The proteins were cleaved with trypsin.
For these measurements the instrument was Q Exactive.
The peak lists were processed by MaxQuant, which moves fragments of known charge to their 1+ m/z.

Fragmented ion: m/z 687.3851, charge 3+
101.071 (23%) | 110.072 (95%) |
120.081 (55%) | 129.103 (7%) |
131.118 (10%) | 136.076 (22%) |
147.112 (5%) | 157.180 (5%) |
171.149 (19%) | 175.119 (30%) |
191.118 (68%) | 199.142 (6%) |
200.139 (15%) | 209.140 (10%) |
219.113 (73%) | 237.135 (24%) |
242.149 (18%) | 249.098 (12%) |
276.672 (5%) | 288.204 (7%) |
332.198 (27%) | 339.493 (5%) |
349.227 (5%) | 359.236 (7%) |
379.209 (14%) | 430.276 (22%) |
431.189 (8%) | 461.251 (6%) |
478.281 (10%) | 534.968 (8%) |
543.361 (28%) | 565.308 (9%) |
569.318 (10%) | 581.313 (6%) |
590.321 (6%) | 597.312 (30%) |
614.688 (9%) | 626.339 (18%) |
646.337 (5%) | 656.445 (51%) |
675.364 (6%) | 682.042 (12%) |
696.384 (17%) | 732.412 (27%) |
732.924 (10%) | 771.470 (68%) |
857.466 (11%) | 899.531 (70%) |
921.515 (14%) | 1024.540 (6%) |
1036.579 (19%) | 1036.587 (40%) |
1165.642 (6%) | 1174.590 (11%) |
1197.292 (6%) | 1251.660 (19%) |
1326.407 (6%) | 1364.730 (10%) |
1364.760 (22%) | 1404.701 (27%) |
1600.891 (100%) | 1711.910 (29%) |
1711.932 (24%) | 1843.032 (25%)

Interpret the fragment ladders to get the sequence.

The precursor at m/z 687.3851 with charge 3+ has a neutral mass of 2059.133 Da.

With water plus a proton (19.018) as the starting point, the y ladder from the C-terminus reads:
y1 175.119: +156.101 = R
y2 288.204: +113.085 = L/I
y3 359.236: +71.032 = A
y4 430.276: +71.040 = A
y5 543.361: +113.085 = L/I
y6 656.445: +113.084 = L/I
y7 771.470: +115.025 = D
y8 899.531: +128.061 = Q
y9 1036.587: +137.056 = H
y 1364.760: +328.173 = a gap, not read here
y 1600.891: +236.131 = a gap consistent with H + V
From the last y ion to the whole peptide (MH+): 459.25 = a gap, not read here

For the b series, read from the N-terminus and start from a proton (1.007):
b2 219.113: +218.106 = a gap consistent with A + F
b3 332.198: +113.085 = L/I
b5 597.312: +265.114 = a gap consistent with H + Q
b6 696.384: +99.072 = V
b 1404.701: +708.317 = a gap, not read here

Given the precursor mass, the b ion at 332.198 and the y ion at 1600.891 break bonds that are 128.06 apart: Q
Given the precursor mass, the b ion at 597.312 and the y ion at 1600.891 break bonds that are 137.05 apart: H

These singly charged ions give only part of the sequence: <gap 218.106>LQHV<gap 328.173>HQDLLAALR. L stands for leucine or isoleucine, which have the same mass.

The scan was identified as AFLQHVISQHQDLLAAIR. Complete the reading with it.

The gap of 218.106 is AF, calculated 218.106.
The gap of 328.173 is ISQ, calculated 328.175.
Its calculated mass is 2059.133 Da, and the precursor gives 2059.133.

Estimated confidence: very high
Peak identities:
mz,ion
1600.891,y14
110.072,H immonium
219.113,b2
899.531,y8
191.118,a2
771.470,y7
120.081,F immonium
656.445,y6
1036.587,y9
175.119,y1
597.312,b5
543.361,y5
732.412,y13++
332.198,b3
1404.701,b12
1711.932,y15-NH3
237.135,int(HV)
101.071,Q immonium
430.276,y4
1364.760,y12
242.149,int(LQ)
626.339,y11++
696.384,b6
921.515,y16++
379.209,int(LQH)
209.140,int(HV-CO)
569.318,a5
288.204,y2
359.236,y3
581.313,b10++